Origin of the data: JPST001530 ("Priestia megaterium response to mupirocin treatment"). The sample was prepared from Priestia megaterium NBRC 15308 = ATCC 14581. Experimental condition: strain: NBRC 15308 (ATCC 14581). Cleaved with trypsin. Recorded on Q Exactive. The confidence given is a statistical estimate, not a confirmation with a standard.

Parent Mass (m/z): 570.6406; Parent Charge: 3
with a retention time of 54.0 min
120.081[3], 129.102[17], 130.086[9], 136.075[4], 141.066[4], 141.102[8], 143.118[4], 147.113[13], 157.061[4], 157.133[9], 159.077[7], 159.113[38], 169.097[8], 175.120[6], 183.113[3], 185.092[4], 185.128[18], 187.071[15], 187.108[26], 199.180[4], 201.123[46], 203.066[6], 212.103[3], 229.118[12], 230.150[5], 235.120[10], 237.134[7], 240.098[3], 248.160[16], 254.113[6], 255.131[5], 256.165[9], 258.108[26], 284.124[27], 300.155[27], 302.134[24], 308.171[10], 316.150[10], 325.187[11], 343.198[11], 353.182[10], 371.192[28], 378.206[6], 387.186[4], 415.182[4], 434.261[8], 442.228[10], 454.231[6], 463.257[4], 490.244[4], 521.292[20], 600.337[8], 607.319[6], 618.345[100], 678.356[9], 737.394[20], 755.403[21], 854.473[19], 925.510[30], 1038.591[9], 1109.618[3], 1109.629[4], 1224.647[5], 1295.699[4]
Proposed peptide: VSDIADALAVHPSSVTK
Match confidence: 99%
PTMs: none
Elemental formula: C74H124N20O26
Error: +0.2 ppm
Bonds covered: 14 of 16
Source protein: HTH-type transcriptional regulator MntR (mntR, A0A0B6APN4)
Protein's organism: Priestia megaterium
Observed mass: 1708.900 Da
Order not shown by the fragments: V1-S2, S14-V15
Peaks accounted for:
147.113,y1 +K
248.160,y2 +T
434.261,y4 +SV
521.292,y5 +S
618.345,y6 +P
755.403,y7 +H
378.206,y7++
854.473,y8 +V
925.510,y9 +A
463.257,y9++
1038.591,y10 +L
1109.629,y11 +A
1224.647,y12 +D
1295.699,y13 +A
187.108,b2 +VS
302.134,b3 +D
129.102,y1-H2O
130.086,y1-NH3
230.150,y2-H2O
600.337,y6-H2O
737.394,y7-H2O
169.097,b2-H2O
284.124,b3-H2O
159.113,a2
157.133,int(IA-CO)
159.077,int(AD-CO)
183.113,int(VT-H2O)
185.092,int(PS)
185.128,int(IA)
187.071,int(AD)
201.123,int(VT)
203.066,int(SD)
229.118,int(DI)
235.120,int(HP)
237.134,int(VH)
256.165,int(ALA)
258.108,int(ADA)
300.155,int(DIA)
308.171,int(AVH)
316.150,int(SDI)
371.192,int(IADA)
387.186,int(SDIA)
415.182,int(DIAD)